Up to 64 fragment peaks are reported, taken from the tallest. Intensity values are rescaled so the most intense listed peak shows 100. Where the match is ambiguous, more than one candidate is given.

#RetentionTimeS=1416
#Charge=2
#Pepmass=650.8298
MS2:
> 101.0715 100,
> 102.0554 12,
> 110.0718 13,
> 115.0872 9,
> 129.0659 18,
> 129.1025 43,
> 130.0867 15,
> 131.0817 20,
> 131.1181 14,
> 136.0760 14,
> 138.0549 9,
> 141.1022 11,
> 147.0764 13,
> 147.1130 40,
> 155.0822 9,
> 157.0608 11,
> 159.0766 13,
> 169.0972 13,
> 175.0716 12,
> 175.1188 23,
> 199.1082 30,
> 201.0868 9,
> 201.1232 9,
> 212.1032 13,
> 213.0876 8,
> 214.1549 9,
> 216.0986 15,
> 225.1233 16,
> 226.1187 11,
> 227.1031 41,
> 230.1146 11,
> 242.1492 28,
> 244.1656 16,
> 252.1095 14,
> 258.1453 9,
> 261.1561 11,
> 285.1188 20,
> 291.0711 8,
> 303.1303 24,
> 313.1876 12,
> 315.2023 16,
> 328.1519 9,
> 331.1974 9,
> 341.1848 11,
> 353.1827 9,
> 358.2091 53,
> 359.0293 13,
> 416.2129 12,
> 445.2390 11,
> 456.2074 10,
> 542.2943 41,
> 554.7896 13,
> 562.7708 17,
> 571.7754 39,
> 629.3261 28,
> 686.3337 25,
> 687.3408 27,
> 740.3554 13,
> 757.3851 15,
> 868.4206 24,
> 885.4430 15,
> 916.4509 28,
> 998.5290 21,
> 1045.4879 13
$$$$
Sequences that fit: {"SSQLQQSPSPNK": 0.99}
Mods: none | Monoisotopic mass: 1299.6419 Da | Bond coverage: 10 of 11 | Protein: Uncharacterized protein B0464.6 (B0464.6, Q03564) | Residues: 181-192 | Taxon: Caenorhabditis elegans
Peaks accounted for: {"imm. Q": 101.0715, "y1-H2O": 129.1025, "y1-NH3": 130.0867, "a2": 147.0764, "y1": 147.1130, "b2-H2O": 157.0608, "b2": 175.0716, "y2": 261.1561, "b3-H2O": 285.1188, "b3": 303.1303, "y3-NH3": 341.1848, "y3": 358.2091, "b4": 416.2129, "y4": 445.2390, "y5": 542.2943, "y10-H2O 2+": 554.7896, "y6": 629.3261, "y7-NH3": 740.3554, "y7": 757.3851, "y8-NH3": 868.4206, "y8": 885.4430, "y9": 998.5290}

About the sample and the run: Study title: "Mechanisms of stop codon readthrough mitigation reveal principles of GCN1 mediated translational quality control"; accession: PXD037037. Species listed for the study: Caenorhabditis elegans and Homo sapiens. Protein digestion was performed with trypsin. Instrument = Q Exactive HF; fragmentation = HCD.